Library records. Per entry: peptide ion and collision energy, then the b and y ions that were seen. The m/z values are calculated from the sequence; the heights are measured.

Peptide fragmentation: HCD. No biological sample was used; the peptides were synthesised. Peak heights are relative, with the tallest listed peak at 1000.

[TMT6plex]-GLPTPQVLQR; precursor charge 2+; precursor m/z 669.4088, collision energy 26
175.119 / 180 y1, 287.192 / 150 b1, 400.276 / 780 b2, 416.262 / 40 y3
497.328 / 30 b3, 526.317 / 20 y9^2, 598.376 / 180 b4, 740.441 / 110 y6
823.488 / 120 b6, 841.489 / 30 y7, 922.556 / 150 b7, 938.542 / 1000 y8
1035.640 / 120 b8, 1051.626 / 70 y9, 1163.699 / 120 b9

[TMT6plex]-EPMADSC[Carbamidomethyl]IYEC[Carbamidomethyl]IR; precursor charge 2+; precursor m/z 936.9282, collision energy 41
175.119 / 620 y1, 288.203 / 130 y2, 359.213 / 1000 b1, 448.234 / 300 y3
456.266 / 150 b2, 577.276 / 110 y4, 587.306 / 220 b3, 658.343 / 150 b4
740.340 / 140 y5, 773.370 / 350 b5, 853.424 / 90 y6, 860.402 / 50 b6
1013.454 / 90 y7, 1020.433 / 140 b7, 1100.486 / 460 y8, 1133.517 / 60 b8
1215.513 / 50 y9, 1286.550 / 60 y10, 1514.644 / 140 y12

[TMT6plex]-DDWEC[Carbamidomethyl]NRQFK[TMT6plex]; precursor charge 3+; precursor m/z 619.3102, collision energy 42
345.197 / 320 b1, 376.276 / 470 y1, 404.256 / 50 y4^2, 460.224 / 1000 b2
461.277 / 20 y5^2, 523.344 / 420 y2, 541.292 / 170 y6^2, 603.264 / 90 b7^2
605.814 / 30 y7^2, 646.303 / 370 b3, 651.403 / 240 y3, 667.293 / 40 b8^2
698.853 / 310 y8^2, 756.367 / 130 y9^2, 775.346 / 370 b4, 935.377 / 70 b5
1049.420 / 60 b6

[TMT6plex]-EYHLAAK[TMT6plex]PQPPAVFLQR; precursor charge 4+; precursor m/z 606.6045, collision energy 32
175.119 / 95 y1, 330.171 / 524 b3^2, 359.213 / 71 b1, 386.713 / 357 b4^2
415.748 / 95 y7^2, 416.262 / 95 y3, 422.232 / 214 b5^2, 424.589 / 738 b7^3
457.750 / 95 b6^2, 464.274 / 595 y8^2, 499.626 / 571 b9^3, 522.276 / 286 b2
563.330 / 214 y4, 564.328 / 48 b11^3, 576.830 / 48 y10^2, 588.007 / 48 b12^3
636.379 / 810 b7^2, 659.335 / 548 b3, 662.398 / 190 y5, 684.906 / 48 b8^2
733.436 / 143 y6, 748.935 / 762 b9^2, 755.459 / 95 y11^2, 772.419 / 71 b4
790.977 / 214 y12^2, 826.496 / 667 y13^2, 830.488 / 857 y7, 881.506 / 48 b12^2
883.038 / 167 y14^2, 927.541 / 1000 y8, 1152.652 / 381 y10

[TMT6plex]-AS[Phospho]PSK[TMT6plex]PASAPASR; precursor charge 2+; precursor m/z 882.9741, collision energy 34
175.119 / 170 y1, 262.151 / 50 y2, 301.207 / 190 b1, 430.241 / 320 y4
468.206 / 520 b2, 501.278 / 130 y5, 557.333 / 30 y9^2, 588.310 / 60 y6
649.375 / 1000 y11^2, 652.290 / 30 b4, 659.347 / 30 y7, 732.874 / 70 y12^2
756.400 / 890 y8, 795.918 / 30 b12^2, 1009.548 / 150 b5, 1113.658 / 90 y9
1297.743 / 520 y11

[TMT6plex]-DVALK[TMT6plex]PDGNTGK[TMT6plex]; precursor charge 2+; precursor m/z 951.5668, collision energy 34
345.197 / 230 b1, 376.276 / 70 y1, 433.297 / 90 y2, 444.266 / 160 b2
515.303 / 270 b3, 534.345 / 70 y3, 599.366 / 250 b7^2, 628.387 / 240 b4
637.877 / 100 y8^2, 648.388 / 40 y4, 694.419 / 160 y9^2, 705.409 / 710 y5
729.938 / 150 y10^2, 735.422 / 30 b10^2, 763.933 / 30 b11^2, 779.472 / 590 y11^2
820.436 / 20 y6, 917.489 / 1000 y7, 985.645 / 660 b5, 1197.724 / 360 b7
1274.747 / 140 y8, 1368.789 / 30 b9, 1387.831 / 80 y9, 1458.868 / 60 y10
1557.937 / 40 y11

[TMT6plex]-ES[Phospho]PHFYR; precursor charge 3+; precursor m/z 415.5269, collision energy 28
175.119 / 240 y1, 311.658 / 520 y4^2, 338.182 / 270 y2, 359.213 / 130 b1
360.185 / 670 y5^2, 380.665 / 80 b4^2, 485.251 / 1000 y3, 526.211 / 130 b2
622.310 / 240 y4

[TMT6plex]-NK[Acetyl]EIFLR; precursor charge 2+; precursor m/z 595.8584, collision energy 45
175.119 / 850 y1, 288.203 / 100 y2, 344.213 / 150 b1, 435.271 / 70 y3
514.319 / 440 b2, 548.355 / 200 y4, 643.361 / 1000 b3, 677.398 / 60 y5
756.445 / 310 b4, 847.504 / 80 y6, 903.514 / 60 b5

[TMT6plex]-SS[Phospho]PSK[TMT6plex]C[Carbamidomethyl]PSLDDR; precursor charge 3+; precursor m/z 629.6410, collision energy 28
175.119 / 150 y1, 290.146 / 530 y2, 317.202 / 10 b1, 484.201 / 260 b2
513.275 / 50 b5^2, 593.291 / 100 b6^2, 610.319 / 40 y8^2, 702.361 / 1000 y10^2
741.875 / 30 b9^2, 799.388 / 500 b10^2, 856.902 / 120 b11^2, 862.372 / 20 y7